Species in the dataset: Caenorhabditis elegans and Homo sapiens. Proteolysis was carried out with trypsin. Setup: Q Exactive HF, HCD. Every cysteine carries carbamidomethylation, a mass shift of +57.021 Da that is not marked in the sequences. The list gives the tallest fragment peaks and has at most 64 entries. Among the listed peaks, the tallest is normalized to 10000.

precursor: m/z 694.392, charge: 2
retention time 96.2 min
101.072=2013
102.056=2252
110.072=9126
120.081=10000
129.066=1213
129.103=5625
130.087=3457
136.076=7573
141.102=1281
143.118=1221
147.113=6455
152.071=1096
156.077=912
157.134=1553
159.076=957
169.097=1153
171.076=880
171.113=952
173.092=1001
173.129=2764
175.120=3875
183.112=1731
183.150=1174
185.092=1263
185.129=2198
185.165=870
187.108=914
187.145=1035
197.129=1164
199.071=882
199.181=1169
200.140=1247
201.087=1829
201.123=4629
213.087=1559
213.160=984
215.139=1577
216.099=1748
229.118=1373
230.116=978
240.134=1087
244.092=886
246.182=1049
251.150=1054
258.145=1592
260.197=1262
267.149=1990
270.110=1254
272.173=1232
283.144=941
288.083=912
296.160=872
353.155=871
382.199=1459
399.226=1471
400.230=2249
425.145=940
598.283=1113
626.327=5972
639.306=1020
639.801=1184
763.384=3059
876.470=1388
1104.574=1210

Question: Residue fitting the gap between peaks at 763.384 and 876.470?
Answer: The step is 113.086; leucine or isoleucine (L/I) has residue mass 113.084 and matches it.

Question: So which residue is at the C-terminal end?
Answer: Arginine, written R.

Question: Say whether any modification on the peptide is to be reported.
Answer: None to report.

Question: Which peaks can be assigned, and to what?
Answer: 175.120 = y1 +R | 400.230 = y3 +PQ | 626.327 = y5 +PE | 763.384 = y6 +H | 382.199 = y6²⁺ | 876.470 = y7 +L | 1104.574 = y9 +DL | 185.129 = b2 +LA | 399.226 = b4 +VD | 157.134 = a2 | 101.072 = Imm-Q | 102.056 = Imm-E | 110.072 = Imm-H

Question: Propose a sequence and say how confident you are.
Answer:
  LAVDLLHPEPQR 99%

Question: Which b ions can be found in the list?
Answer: b2 and b4.

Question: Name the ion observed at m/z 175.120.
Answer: Assignment for m/z 175.120: y1, i.e. the last residue (R), charge 1+.

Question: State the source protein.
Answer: Small ribosomal subunit protein eS27 (rps-27, Q9TXP0, Caenorhabditis elegans), residues 3 to 14.

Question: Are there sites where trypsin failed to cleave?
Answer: No missed sites.